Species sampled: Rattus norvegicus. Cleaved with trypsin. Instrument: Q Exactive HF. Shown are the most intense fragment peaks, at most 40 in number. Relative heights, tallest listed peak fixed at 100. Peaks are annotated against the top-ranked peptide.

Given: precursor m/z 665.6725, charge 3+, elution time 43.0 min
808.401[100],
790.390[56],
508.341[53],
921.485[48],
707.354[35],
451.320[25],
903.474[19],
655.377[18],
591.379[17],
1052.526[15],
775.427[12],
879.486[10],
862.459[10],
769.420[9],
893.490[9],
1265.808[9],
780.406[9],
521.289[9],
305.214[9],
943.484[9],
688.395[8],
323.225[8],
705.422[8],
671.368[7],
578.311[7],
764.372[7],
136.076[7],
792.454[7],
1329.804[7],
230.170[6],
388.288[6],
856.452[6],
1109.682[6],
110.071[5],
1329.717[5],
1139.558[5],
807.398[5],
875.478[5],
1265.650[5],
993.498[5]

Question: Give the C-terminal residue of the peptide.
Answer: K, lysine.

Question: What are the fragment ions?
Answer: 451.320 is y1, 508.341 is y2, 655.377 is y3, 769.420 is y4, 856.452 is y5, 943.484 is y6, 521.289 is b2, 578.311 is b3, 707.354 is b4, 808.401 is b5, 921.485 is b6, 1052.526 is b7, 1139.558 is b8, 591.379 is y3-CH4SO, 705.422 is y4-CH4SO, 792.454 is y5-CH4SO, 879.486 is y6-CH4SO, 790.390 is b5-H2O, 903.474 is b6-H2O, 780.406 is a5, 893.490 is a6, 305.214 is tag ion

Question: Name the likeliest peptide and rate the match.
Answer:
* (tmtpro)-SEGETIMSSNM(ox)GK(tmtpro)	confident

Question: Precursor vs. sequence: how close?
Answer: Computed m/z 665.6721, giving +0.5 ppm error.

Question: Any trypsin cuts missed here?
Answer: Missed sites: 0.

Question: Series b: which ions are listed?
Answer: b2, b3, b4, b5, b6, b7 and b8.

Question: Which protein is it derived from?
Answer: Coatomer subunit delta (Arcn1, Q66H80), residues 244 to 256.